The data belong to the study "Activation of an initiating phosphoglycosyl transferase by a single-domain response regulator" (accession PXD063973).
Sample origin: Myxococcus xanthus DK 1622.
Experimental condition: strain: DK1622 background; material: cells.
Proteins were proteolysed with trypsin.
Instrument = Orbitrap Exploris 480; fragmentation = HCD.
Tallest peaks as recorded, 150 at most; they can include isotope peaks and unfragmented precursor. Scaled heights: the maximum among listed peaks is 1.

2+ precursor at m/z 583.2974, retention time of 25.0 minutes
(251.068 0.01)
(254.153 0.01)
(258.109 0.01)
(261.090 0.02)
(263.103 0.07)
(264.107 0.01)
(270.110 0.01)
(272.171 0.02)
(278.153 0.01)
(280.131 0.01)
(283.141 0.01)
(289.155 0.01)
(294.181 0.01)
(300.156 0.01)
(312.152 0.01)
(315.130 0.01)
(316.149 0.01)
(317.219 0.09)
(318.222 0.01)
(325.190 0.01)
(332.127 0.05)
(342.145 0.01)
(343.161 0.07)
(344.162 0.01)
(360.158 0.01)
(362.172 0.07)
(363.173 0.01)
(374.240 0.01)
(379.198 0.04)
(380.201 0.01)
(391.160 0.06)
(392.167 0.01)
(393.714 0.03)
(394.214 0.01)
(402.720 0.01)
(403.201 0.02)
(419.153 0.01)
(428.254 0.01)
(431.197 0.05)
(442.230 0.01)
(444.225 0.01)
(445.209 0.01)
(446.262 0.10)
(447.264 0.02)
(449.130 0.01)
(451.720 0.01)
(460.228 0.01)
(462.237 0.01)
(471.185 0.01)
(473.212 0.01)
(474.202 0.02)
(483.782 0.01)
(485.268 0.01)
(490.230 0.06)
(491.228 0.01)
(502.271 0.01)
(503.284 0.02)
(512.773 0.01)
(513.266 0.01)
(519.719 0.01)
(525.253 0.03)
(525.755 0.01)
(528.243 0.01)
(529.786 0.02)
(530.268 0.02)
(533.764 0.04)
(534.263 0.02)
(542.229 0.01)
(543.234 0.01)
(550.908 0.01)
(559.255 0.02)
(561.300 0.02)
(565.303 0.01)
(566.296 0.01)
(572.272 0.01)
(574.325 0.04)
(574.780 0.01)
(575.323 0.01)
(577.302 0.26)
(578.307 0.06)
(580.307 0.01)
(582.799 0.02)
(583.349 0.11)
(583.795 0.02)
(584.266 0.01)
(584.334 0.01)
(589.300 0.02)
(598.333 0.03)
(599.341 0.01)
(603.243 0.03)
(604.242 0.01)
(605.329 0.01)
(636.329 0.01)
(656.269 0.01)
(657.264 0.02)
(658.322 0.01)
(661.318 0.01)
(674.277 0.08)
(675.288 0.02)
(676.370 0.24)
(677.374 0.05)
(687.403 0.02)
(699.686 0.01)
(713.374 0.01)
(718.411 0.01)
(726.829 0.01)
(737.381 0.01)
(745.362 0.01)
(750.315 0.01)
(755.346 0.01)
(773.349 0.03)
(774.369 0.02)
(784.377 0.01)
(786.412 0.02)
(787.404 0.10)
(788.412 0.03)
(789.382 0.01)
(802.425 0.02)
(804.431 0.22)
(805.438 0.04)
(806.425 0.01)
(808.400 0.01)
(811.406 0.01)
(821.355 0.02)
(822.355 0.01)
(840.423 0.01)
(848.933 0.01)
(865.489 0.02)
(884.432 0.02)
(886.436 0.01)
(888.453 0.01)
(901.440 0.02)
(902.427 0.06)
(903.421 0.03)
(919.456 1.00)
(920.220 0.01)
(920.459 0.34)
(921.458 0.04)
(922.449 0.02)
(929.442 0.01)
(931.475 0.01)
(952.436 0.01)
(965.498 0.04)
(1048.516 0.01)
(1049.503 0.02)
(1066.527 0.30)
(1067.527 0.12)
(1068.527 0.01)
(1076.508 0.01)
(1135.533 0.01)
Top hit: VFDQVMEAVK
Est. probability: 0.99
Next best: none in contention
Calculated monoisotopic mass: 1164.5849 Da; Bond coverage: 7 of 9; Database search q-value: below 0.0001; Source protein: Uncharacterized protein (MXAN_4674, Q1D3D3); Protein positions: 82-91; Organism: Myxococcus xanthus; Order not fixed by the main ion series: A8-K10
Fragment annotation: internal-ME (261.090) | internal-FD (263.103) | internal-FD isotope (264.107) | y5++ (289.155) | internal-EAV (300.156) | y3 (317.219) | y3 isotope (318.222) | internal-MEA (332.127) | internal-DQV (343.161) | internal-DQV isotope (344.162) | internal-VME (360.158) | b3 (362.172) | b3 isotope (363.173) | internal-FDQ (391.160) | internal-FDQ isotope (392.167) | y7-H2O++ (393.714) | y7-H2O++ isotope (394.214) | y7++ (402.720) | y4-H2O (428.254) | internal-VMEA (431.197) | y4 (446.262) | y4 isotope (447.264) | y8-NH3++ (451.720) | y8++ (460.228) | a4 (462.237) | internal-DQVM (474.202) | b4 (490.230) | y9-NH3++ (525.253) | y9-NH3++ isotope (525.755) | y9++ (533.764) | y9++ isotope (534.263) | b5-NH3 (572.272) | y5 (577.302) | y5 isotope (578.307) | b5 (589.300) | y6 (676.370) | y6 isotope (677.374) | y7-H2O (786.412) | y7-NH3 (787.404) | y7-NH3 isotope (788.412) | y7 (804.431) | y7 isotope (805.438) | y8-H2O (901.440) | y8-NH3 (902.427) | y8 (919.456) | y8 isotope (920.459) | y8 2nd isotope (921.458) | y9-H2O (1048.516) | y9-NH3 (1049.503) | y9 (1066.527) | y9 isotope (1067.527) | y9 2nd isotope (1068.527)